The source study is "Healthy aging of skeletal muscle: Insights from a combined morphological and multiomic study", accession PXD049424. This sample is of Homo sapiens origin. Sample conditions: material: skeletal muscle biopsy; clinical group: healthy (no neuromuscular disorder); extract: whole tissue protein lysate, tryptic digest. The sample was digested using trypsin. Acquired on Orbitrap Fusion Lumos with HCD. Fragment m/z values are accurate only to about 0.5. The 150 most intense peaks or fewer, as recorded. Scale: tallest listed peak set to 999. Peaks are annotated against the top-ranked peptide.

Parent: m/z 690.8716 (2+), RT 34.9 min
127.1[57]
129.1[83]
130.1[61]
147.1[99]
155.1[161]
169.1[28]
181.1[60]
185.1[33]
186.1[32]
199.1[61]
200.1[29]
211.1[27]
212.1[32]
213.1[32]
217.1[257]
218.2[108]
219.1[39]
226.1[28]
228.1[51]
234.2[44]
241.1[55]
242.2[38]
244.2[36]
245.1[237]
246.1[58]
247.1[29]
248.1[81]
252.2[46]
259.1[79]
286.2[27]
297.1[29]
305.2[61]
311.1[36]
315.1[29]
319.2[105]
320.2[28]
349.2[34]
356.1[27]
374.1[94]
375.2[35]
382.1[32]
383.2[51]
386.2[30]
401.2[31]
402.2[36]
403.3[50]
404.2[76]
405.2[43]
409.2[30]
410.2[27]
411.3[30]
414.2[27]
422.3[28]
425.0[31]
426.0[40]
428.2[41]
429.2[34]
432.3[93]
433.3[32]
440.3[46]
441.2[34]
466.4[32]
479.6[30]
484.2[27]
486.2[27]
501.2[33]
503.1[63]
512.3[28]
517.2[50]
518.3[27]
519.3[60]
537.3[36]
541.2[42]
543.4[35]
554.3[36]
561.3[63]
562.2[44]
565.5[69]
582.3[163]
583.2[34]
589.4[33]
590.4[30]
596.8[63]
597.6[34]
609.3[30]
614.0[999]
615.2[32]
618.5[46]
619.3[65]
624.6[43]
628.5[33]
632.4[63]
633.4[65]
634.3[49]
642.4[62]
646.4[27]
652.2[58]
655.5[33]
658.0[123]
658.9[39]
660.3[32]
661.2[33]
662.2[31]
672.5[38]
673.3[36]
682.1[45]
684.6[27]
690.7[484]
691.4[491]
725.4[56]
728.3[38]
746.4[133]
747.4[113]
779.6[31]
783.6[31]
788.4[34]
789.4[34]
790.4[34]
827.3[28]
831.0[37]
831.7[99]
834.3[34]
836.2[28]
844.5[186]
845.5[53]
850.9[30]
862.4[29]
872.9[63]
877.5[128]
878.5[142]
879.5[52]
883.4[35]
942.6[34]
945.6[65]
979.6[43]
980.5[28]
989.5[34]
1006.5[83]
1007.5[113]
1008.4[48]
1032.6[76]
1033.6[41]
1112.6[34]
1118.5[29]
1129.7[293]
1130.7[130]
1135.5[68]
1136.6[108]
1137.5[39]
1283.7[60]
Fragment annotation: 127.1 [a2]; 129.1 [y1-H2O]; 147.1 [y1]; 155.1 [b2]; 234.2 [b3-H2O]; 248.1 [y2]; 349.2 [b4]; 374.1 [y7++]; 432.3 [y4]; 433.3 [y4 13C]; 537.3 [b6]; 614.0 [y12++]; 747.4 [y7]; 844.5 [y8]; 845.5 [y8 13C]; 862.4 [b9]; 945.6 [y9]; 1032.6 [y10]; 1033.6 [y10 13C]; 1112.6 [y11-NH3]; 1129.7 [y11]; 1130.7 [y11 13C]; 1283.7 [y13]
Proposed sequence: PGPPSTPEVSAITK
Confidence: 0.99
Chemical formula: C61H101N15O21; Calculated monoisotopic mass: 1379.7296 Da; Mass error: -0.7 ppm; Matched intensity: 29%; Bonds covered: 11 of 13; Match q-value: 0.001; Protein match: Titin (TTN, Q8WZ42); Protein's organism: Homo sapiens; Observed mass: 1379.729 Da; Order not shown by the fragments: E8-V9, A11-I12